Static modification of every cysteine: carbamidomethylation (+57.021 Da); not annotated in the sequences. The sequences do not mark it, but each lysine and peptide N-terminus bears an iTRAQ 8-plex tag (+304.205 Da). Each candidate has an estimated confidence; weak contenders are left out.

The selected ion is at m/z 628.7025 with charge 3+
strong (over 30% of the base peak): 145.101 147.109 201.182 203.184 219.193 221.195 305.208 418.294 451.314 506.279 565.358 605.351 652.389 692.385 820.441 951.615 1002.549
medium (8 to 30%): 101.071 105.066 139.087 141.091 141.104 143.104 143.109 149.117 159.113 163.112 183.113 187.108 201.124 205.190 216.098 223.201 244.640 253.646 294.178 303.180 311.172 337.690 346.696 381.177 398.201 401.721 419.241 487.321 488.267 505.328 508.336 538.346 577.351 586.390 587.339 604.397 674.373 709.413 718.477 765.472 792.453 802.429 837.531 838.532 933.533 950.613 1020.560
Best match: NSVSQISVLSGGK
Confidence: very strong, 99%
Monoisotopic mass: 1883.0937 Da
Precursor error: -4.3 ppm
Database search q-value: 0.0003
Measured neutral mass: 1883.086 Da
Stretches of unproven order: N1-S2
Peaks accounted for: imm(Q) 101.071 | internal-SV-CO 159.113 | internal-IS-H2O 183.113 | internal-SV 187.108 | internal-IS 201.124 | internal-SQ 216.098 | tag ion 305.208 | y(1) 451.314 | b(2) 506.279 | y(2) 508.336 | y(3) 565.358 | a(3) 577.351 | b(3)-H2O 587.339 | b(3) 605.351 | y(4) 652.389 | b(4)-H2O 674.373 | b(4) 692.385 | y(5) 765.472 | b(5)-H2O 802.429 | b(5) 820.441 | b(6) 933.533 | b(7)-H2O 1002.549 | b(7) 1020.560

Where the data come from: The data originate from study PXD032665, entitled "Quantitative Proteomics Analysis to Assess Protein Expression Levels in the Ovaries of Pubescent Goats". The sample was prepared from Capra hircus. The sample: strain: Anhui white goat; material: ovary; itraq mix: prepubertal and pubertal ovaries. Digest: trypsin. Spectra from Q Exactive HF.